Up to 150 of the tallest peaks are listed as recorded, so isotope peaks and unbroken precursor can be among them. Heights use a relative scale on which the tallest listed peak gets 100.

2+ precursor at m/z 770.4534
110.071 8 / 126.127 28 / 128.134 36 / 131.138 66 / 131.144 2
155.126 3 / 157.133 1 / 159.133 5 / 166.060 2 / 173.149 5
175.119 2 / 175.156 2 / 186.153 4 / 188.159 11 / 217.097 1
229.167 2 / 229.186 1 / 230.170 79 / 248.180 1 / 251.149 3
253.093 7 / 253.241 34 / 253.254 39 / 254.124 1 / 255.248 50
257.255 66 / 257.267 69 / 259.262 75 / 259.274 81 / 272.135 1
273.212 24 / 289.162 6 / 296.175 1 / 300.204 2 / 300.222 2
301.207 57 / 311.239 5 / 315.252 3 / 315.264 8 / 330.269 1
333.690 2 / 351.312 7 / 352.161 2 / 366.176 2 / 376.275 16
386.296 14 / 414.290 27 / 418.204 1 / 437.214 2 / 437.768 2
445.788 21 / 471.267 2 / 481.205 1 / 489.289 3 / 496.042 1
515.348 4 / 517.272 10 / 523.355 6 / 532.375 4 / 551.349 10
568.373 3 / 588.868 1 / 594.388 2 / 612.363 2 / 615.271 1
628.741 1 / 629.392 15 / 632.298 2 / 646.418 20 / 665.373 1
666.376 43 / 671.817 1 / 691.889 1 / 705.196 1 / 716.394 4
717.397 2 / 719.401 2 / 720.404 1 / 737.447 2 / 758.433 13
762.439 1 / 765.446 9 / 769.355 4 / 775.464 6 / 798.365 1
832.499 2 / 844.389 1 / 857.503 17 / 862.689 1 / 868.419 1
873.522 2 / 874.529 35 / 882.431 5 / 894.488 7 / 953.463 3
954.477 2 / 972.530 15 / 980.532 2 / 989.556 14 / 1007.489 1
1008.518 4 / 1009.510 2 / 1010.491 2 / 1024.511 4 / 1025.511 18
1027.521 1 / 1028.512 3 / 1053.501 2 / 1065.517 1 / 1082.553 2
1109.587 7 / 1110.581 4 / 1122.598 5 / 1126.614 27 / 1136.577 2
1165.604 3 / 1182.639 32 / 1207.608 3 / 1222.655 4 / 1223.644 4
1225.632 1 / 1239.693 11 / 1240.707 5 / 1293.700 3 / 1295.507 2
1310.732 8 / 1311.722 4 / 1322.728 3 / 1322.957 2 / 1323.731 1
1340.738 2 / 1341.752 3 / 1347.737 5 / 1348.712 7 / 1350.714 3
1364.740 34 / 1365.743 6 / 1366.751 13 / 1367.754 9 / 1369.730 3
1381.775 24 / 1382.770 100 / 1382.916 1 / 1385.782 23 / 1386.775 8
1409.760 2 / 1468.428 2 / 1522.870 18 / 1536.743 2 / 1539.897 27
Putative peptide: [TMT6plex]-ALHDVENRK[TMT6plex]
Confidence: confident, 99%
Other candidates: none close
Modifications: a TMT 6/10/11-plex tag on the N-terminus and a TMT 6/10/11-plex tag on K9
Elemental formula: C61[13C]8H116N18[15N]2O19
Monoisotopic mass: 1538.8935 Da
Error: -0.8 ppm
Share of listed intensity explained: 40%
Source protein: Vitellogenin (MGAL_10B083961, A0A8B6F3S5)
Residues: 520-528
Taxon: Mytilus galloprovincialis
Stretches of unproven order: none
Peak annotations:
376.275  y1
532.375  y2
646.418  y3
775.464  y4
874.529  y5
437.768  y5++
989.556  y6
1126.614  y7
1239.693  y8
301.207  b1
414.290  b2
551.349  b3
666.376  b4
333.690  b4++
765.446  b5
894.488  b6
515.348  y2-NH3
629.392  y3-NH3
758.433  y4-NH3
857.503  y5-NH3
972.530  y6-NH3
1109.587  y7-NH3
273.212  a1
386.296  a2
523.355  a3
737.447  a5
1539.897  prec
352.161  internal-HDV
366.176  internal-LHD
481.205  internal-HDVE
110.071  H immonium
230.170  tag ion
126.127  reporter
128.134  reporter
131.138  reporter
131.144  reporter
1240.707  y8 iso1

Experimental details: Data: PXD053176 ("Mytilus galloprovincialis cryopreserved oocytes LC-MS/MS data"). Organism(s): Mytilus galloprovincialis. Experimental condition: material: oocytes; multiplexed conditions: seawater control, DMSO 1.5 M, ethylene glycol 1.5 M, each cryoprotectant with flash freezing or monitored slow freezing; fraction: 4. The proteins were cleaved with trypsin. The mass spectrometer was LTQ Orbitrap Elite.